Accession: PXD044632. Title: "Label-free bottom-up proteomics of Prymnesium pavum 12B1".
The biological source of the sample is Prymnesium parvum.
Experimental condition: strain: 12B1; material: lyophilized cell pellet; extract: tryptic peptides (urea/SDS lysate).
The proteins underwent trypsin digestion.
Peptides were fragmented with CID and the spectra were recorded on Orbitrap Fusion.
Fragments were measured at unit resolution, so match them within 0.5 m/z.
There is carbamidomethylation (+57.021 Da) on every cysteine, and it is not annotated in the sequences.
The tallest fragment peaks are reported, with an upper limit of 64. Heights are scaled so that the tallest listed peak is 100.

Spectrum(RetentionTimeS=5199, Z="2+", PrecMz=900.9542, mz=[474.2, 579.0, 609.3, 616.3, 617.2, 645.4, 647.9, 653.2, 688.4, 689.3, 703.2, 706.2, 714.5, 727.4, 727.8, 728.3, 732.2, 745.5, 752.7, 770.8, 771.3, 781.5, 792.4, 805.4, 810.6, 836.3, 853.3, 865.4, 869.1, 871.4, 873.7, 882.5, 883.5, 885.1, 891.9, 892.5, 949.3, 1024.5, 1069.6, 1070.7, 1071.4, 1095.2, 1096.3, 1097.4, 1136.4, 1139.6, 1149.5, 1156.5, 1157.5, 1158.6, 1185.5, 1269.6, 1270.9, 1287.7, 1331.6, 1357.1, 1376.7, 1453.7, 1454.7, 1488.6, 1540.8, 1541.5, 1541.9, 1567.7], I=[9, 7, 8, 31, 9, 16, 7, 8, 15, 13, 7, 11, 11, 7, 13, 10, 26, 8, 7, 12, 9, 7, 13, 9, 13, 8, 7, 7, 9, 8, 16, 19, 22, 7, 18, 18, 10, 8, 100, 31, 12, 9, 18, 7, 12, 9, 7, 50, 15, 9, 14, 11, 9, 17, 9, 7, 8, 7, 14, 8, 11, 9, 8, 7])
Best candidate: YPSPSLSPAGLDAAEAVR
Probability correct: 0.99
Theoretical neutral mass: 1799.9054 Da | Precursor mass error: -6.4 ppm | Cleavages seen: 7 of 17 | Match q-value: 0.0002 | Observed mass: 1799.894 Da | Order not shown by the fragments: Y1-P2, P4-S5, P8-D12, E15-R18
Fragment assignments: {"y4+": 474.2, "y12++": 579.0, "y6+": 616.3, "b6+": 645.4, "b7-H2O+ or y7-NH3+": 714.5, "y15++": 727.4, "b7+": 732.2, "b9-H2O+": 882.5, "p-H2O++": 891.9, "y11+": 1069.6, "y11+ iso1": 1070.7, "y12-NH3+": 1139.6, "y12+": 1156.5, "y12+ iso1": 1157.5, "b12+": 1185.5, "y13+": 1269.6, "y15+": 1453.7, "y16+": 1540.8}